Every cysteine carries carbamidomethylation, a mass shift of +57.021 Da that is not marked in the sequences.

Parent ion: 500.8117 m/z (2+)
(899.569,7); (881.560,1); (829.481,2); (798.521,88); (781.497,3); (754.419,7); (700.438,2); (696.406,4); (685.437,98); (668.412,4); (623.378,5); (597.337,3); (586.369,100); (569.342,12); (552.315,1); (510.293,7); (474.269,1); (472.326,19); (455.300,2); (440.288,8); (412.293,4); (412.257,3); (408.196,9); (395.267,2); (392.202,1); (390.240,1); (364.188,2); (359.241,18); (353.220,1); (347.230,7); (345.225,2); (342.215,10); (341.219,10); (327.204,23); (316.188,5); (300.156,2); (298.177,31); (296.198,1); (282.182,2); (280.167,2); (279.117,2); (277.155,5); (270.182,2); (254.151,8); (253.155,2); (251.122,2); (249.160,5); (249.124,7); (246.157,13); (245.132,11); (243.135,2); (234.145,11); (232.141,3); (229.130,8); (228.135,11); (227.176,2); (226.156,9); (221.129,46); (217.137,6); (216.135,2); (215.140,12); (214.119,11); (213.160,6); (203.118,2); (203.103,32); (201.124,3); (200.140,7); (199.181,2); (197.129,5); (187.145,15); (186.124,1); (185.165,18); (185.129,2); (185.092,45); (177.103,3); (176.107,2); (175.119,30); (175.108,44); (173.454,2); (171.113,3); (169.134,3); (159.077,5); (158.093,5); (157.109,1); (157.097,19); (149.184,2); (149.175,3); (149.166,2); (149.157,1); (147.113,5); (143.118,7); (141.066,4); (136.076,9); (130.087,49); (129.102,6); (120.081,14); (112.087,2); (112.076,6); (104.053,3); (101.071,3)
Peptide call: TTLVNLLAR
Reliability: 99%
Modifications: none | Elemental formula: C44H81N13O13 | Monoisotopic mass: 999.6077 Da | Mass error: +1.2 ppm | Backbone bonds with an ion: 8 of 8 | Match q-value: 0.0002 | Protein match: ABC transporter, ATP-binding protein (lmrA, D5RAK7) | Location: 383-391
Peak identities:
ion	m/z
y5	586.369
y6	685.437
y7	798.521
b2-H2O	185.092
a2	175.108
b2	203.103
b3-H2O	298.177
y1	175.119
internal-LVN	327.204
y4	472.326
y3	359.241
internal-LV-CO	185.165
internal-TL-CO	187.145
y2	246.157
y5-NH3	569.342
internal-TL	215.140
internal-VN	214.119
internal-NL	228.135
internal-NLL	341.219
y3-NH3	342.215
y2-NH3	229.130
internal-LVNL	440.288
y8	899.569
internal-NL-CO	200.140
internal-LV	213.160
b3	316.188
y1-NH3	158.093
internal-TL-H2O	197.129
y6-NH3	668.412
y7-NH3	781.497
internal-NLLA	412.257
y4-NH3	455.300
internal-LL-CO	199.181
internal-LL	227.176
internal-LA	185.129
Imm-R-NH3	112.087
y8-H2O	881.560
internal-VN-CO	186.124
y1-H2O	157.109

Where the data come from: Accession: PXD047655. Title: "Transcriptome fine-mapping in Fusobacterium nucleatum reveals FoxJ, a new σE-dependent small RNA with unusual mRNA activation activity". The sample was sourced from Fusobacterium nucleatum subsp. nucleatum ATCC 23726. Sample details: strain: ATCC 23726; material: cells; genome: NZ_CP028109.1. Protease for the digest: trypsin. The spectra come from Orbitrap Fusion, and fragmentation was by HCD.